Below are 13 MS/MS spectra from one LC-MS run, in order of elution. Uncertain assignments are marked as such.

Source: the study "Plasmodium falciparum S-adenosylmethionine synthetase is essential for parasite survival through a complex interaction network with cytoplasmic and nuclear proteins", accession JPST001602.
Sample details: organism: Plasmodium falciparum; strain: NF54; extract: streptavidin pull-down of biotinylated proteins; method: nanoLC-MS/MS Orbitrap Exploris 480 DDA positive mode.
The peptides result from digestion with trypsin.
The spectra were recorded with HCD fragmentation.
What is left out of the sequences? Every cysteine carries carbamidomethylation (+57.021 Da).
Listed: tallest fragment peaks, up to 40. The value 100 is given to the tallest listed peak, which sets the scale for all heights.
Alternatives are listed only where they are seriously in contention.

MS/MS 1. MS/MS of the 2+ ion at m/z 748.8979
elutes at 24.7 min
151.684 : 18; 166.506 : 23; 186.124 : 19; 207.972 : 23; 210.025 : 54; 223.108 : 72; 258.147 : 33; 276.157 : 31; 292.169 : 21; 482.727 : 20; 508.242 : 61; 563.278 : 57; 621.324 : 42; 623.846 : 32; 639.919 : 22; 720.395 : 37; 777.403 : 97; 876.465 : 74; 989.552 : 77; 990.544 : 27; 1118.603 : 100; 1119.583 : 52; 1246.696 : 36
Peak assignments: 276.157 y2, 563.278 y5, 777.403 y7, 876.465 y8, 989.552 y9, 1118.603 y10, 1246.696 y11, 623.846 y11++, 508.242 b4, 621.324 b5, 720.395 b6, 258.147 y2-H2O, 223.108 a2, 292.169 internal-YK
Candidate peptides:
#1 SYKELVTLSAEEK (99%)
Chemical formula: C66H109N15O24
Calculated mass: 1495.7770 Da
Backbone bonds with an ion: 7 of 12
Precursor neutral mass: 1495.781 Da
Residues the ladder does not order: S1-Y2, T7-L8, S9-E11, E12-K13

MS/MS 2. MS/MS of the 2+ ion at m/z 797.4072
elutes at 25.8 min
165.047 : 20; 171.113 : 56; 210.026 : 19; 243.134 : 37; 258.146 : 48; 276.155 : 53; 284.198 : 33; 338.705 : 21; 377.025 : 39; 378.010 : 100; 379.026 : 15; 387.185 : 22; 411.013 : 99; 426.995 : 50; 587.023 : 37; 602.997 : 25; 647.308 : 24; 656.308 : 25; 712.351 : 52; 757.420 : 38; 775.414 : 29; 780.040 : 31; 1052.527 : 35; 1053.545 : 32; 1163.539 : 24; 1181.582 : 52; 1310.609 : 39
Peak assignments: 276.155 y2, 775.414 y6, 1052.527 y8, 1181.582 y9, 1310.609 y10, 712.351 y11++, 171.113 b2, 284.198 b3, 258.146 y2-H2O, 387.185 y3-H2O, 243.134 internal-LE
Candidate peptides:
#1 GILEEYNKEIEEK (99%)
Chemical formula: C70H112N16O26
Calculated mass: 1592.7934 Da
Backbone bonds with an ion: 6 of 12
Precursor neutral mass: 1592.800 Da
Residues the ladder does not order: G1-I2, Y6-N7, K8-E11, E12-K13

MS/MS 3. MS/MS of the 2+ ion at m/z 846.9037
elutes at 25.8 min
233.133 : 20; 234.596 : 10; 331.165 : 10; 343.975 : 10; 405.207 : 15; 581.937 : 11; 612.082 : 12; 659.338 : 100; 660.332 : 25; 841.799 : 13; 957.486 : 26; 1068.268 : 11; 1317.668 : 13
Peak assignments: 659.338 y6, 957.486 y9, 1317.668 y12, 233.133 a2
Candidate peptides:
#1 M(ox)LDSCIANIPTGQEK (60%)
Precursor neutral mass: 1691.793 Da

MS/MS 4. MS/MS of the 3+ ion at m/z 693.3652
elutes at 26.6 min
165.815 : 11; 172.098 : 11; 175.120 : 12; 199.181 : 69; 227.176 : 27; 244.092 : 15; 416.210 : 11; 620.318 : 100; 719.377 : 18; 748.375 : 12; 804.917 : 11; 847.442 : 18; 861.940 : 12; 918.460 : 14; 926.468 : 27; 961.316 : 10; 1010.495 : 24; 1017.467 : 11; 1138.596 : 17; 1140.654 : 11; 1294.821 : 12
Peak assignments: 175.120 y1, 620.318 y5, 719.377 y6, 847.442 y7, 1010.495 y8, 1138.596 y9, 748.375 y12++, 804.917 y13++, 861.940 y14++, 926.468 y15++, 227.176 b2, 199.181 a2, 244.092 internal-EN
Candidate peptides:
#1 IIENIDQNKYQVPSNFR (99%)
Chemical formula: C92H144N26O29
Calculated mass: 2077.0593 Da
Backbone bonds with an ion: 10 of 16
Precursor neutral mass: 2077.074 Da
Residues the ladder does not order: D6-N8, P13-F16

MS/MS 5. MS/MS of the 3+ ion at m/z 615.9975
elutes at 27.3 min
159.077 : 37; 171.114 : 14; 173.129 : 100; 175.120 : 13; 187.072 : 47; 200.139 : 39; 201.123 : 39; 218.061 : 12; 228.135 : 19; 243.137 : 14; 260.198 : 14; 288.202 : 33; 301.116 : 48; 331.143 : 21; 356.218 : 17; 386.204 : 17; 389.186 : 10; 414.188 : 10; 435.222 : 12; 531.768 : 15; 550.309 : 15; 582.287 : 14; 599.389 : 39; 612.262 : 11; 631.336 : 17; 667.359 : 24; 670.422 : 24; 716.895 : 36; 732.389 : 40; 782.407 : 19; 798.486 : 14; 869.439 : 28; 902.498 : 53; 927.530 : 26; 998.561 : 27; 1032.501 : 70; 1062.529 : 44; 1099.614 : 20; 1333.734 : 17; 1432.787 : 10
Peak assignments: 599.389 y5, 670.422 y6, 798.486 y7, 927.530 y8, 998.561 y9, 1099.614 y10, 550.309 y10++, 667.359 y12++, 1432.787 y13, 716.895 y13++, 187.072 b2, 301.116 b3, 582.287 b6-H2O, 159.077 a2
Candidate peptides:
#1 GENIVSFTAEQAPINKK (99%)
Chemical formula: C81H132N22O27
Calculated mass: 1844.9632 Da
Backbone bonds with an ion: 10 of 16
Precursor neutral mass: 1844.971 Da
Residues the ladder does not order: G1-E2, S6-F7, P13-K17
Likely interfering peptide: TVYSSIFSNSK, 2+, precursor 616.81. Ions: 201.123 b2, 435.222 y4, 782.407 y7, 869.439 y8, 1032.501 y9

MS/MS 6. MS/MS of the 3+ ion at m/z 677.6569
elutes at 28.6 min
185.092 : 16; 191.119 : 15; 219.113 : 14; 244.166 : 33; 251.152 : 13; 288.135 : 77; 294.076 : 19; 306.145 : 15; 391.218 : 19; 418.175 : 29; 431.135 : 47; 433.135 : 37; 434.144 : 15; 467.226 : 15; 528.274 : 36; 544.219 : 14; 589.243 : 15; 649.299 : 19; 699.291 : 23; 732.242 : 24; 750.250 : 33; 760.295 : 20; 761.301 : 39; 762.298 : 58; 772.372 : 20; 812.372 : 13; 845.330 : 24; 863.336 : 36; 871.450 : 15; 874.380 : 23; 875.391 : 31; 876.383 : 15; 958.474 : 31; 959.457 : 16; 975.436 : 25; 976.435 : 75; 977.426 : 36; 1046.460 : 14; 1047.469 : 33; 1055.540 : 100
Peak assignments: 244.166 y2, 772.372 y7, 871.450 y8, 958.474 y9, 1055.540 y10, 528.274 y10++, 750.250 b6, 863.336 b7, 976.435 b8, 732.242 b6-H2O, 845.330 b7-H2O
Candidate peptides:
#1 EGDKCCILPSVDNADLPK (90%)
Chemical formula: C84H139N23O31S2
Calculated mass: 2029.9449 Da
Backbone bonds with an ion: 7 of 17
Precursor neutral mass: 2029.949 Da
Residues the ladder does not order: E1-C6, D12-L16, P17-K18

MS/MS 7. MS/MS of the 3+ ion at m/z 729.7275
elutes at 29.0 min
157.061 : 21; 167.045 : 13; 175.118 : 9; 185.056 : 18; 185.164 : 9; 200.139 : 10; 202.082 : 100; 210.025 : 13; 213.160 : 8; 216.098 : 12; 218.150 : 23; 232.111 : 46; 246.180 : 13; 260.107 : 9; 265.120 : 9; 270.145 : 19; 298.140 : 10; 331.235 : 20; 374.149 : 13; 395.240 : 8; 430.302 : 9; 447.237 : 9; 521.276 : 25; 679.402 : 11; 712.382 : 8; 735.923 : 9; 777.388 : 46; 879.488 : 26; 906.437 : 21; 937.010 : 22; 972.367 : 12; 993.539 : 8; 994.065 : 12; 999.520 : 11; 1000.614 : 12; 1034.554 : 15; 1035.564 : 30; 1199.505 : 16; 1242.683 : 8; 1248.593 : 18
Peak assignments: 218.150 y2, 331.235 y3, 430.302 y4, 1000.614 y9, 879.488 y16++, 937.010 y17++, 993.539 y18++, 202.082 b2, 200.139 y2-H2O, 185.056 b2-NH3, 298.140 b3-NH3
Candidate peptides:
#1 SNLDSSNLNEINKNTLVLAK (90%)
Chemical formula: C92H159N27O34
Calculated mass: 2186.1543 Da
Backbone bonds with an ion: 7 of 19
Precursor neutral mass: 2186.161 Da
Residues the ladder does not order: S1-N2, S5-I11, N12-L16, A19-K20

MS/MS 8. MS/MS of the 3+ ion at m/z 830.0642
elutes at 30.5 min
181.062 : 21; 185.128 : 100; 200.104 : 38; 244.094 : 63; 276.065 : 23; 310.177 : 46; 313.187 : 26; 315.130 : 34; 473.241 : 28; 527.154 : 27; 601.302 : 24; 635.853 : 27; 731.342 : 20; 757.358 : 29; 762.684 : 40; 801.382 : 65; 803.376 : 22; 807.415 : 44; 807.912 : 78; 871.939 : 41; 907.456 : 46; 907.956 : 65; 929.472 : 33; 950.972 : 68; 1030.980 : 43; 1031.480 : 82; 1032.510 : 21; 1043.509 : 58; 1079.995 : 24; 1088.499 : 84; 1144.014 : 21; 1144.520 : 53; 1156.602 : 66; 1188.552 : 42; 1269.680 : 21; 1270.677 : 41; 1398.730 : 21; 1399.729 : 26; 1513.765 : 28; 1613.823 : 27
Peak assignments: 310.177 y2, 473.241 y3, 601.302 y4, 801.382 y6, 929.472 y7, 1043.509 y8, 1156.602 y9, 1269.680 y10, 1398.730 y11, 1613.823 y13, 807.415 y13++, 871.939 y14++, 907.456 y15++, 950.972 y16++, 1030.980 y17++, 1088.499 y18++, 185.128 b2, 313.187 b3, 1079.995 y18-NH3++, 1144.014 y19-NH3++, 200.104 internal-AQ, 244.094 internal-QD, 276.065 internal-DC, 315.130 internal-AQD, 807.912 y13++ iso1, 907.956 y15++ iso1, 1031.480 y17++ iso1, 1144.520 y19-NH3++ iso1, 1399.729 y11 iso1
Candidate peptides:
#1 IAQDCSAETNELLNKAEQYYK (99%)
Chemical formula: C106H166N28O39S
Calculated mass: 2487.1588 Da
Backbone bonds with an ion: 16 of 20
Precursor neutral mass: 2487.171 Da
Residues the ladder does not order: I1-A2, T9-N10, A16-E17, Y20-K21

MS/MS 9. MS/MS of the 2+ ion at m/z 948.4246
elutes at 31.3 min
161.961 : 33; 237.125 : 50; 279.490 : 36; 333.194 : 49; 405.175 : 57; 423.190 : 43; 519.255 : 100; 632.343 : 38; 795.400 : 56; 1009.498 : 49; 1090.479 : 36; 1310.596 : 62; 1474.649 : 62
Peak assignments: 333.194 y2, 519.255 y4, 632.343 y5, 795.400 y6, 1009.498 y8, 1310.596 y11, 423.190 b4, 405.175 b4-H2O
Candidate peptides:
#1 GTYTYEDGDVYIGEWK (90%)
Chemical formula: C87H118N18O30
Calculated mass: 1894.8261 Da
Backbone bonds with an ion: 7 of 15
Precursor neutral mass: 1894.835 Da
Residues the ladder does not order: G1-T4, E6-G8, D9-V10, G13-E14, W15-K16

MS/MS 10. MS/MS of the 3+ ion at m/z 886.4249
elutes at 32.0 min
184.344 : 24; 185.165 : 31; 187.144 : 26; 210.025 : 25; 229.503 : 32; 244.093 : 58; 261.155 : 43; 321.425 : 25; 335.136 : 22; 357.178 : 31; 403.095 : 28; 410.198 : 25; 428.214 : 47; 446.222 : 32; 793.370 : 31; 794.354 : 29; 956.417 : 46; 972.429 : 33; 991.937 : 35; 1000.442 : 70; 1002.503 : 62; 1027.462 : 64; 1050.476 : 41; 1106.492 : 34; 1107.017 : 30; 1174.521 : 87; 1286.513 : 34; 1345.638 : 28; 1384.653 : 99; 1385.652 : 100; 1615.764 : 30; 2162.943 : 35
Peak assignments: 261.155 y2, 956.417 y7, 1027.462 y8, 1174.521 y9, 1384.653 y11, 1000.442 y17++, 446.222 b5, 991.937 y17-NH3++, 244.093 b3-H2O, 357.178 b4-H2O, 428.214 b5-H2O, 1385.652 y11 iso1
Candidate peptides:
#1 SSSLALVGTNNNDPIFAYCEKDNK (90%)
Chemical formula: C113H177N31O41S
Calculated mass: 2656.2439 Da
Backbone bonds with an ion: 7 of 23
Precursor neutral mass: 2656.253 Da
Residues the ladder does not order: S1-A5, L6-V7, G8-D13, P14-I15, Y18-D22, N23-K24

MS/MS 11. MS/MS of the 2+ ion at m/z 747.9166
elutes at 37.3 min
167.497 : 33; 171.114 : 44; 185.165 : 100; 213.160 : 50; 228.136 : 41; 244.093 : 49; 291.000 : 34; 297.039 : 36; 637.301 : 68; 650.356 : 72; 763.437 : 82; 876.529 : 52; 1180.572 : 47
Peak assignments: 650.356 y5, 763.437 y6, 876.529 y7, 213.160 b2, 185.165 a2, 228.136 internal-NI, 244.093 internal-NE
Candidate peptides:
#1 VLYNEILFENIK (90%)
Chemical formula: C71H111N15O20
Calculated mass: 1493.8130 Da
Backbone bonds with an ion: 4 of 11
Precursor neutral mass: 1493.819 Da
Residues the ladder does not order: V1-L2, Y3-E5, F8-K12

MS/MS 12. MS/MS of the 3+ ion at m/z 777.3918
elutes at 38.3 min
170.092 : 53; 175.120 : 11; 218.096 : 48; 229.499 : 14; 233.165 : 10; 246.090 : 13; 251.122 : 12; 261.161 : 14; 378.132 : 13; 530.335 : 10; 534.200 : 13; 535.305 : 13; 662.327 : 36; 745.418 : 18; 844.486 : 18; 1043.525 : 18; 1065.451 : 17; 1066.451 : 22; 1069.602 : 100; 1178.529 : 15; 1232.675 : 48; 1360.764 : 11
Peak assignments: 175.120 y1, 530.335 y4, 745.418 y6, 844.486 y7, 1069.602 y9, 535.305 y9++, 1232.675 y10, 1360.764 y11, 246.090 b2, 218.096 a2, 378.132 internal-FDD
Candidate peptides:
#1 NMFDDFSLKYPQVSQEIIR (90%)
Chemical formula: C105H160N26O32S
Calculated mass: 2329.1413 Da
Backbone bonds with an ion: 8 of 18
Precursor neutral mass: 2329.154 Da
Residues the ladder does not order: N1-M2, F3-L8, P11-Q12, S14-Q15, E16-I18

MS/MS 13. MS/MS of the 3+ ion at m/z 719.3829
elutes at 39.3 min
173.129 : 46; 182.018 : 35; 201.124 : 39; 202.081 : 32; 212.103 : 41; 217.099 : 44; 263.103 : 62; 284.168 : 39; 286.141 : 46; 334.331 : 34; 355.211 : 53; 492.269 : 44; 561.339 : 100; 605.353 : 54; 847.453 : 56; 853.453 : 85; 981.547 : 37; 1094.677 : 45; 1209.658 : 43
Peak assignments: 561.339 y5, 853.453 y7, 981.547 y8, 1209.658 y10, 263.103 b2
Candidate peptides:
#1 FDNSGISLLDIKYEPGFIK (90%)
Chemical formula: C101H154N22O30
Calculated mass: 2155.1201 Da
Backbone bonds with an ion: 5 of 18
Precursor neutral mass: 2155.127 Da
Residues the ladder does not order: F1-D2, N3-L9, D10-I11, Y13-E14, P15-K19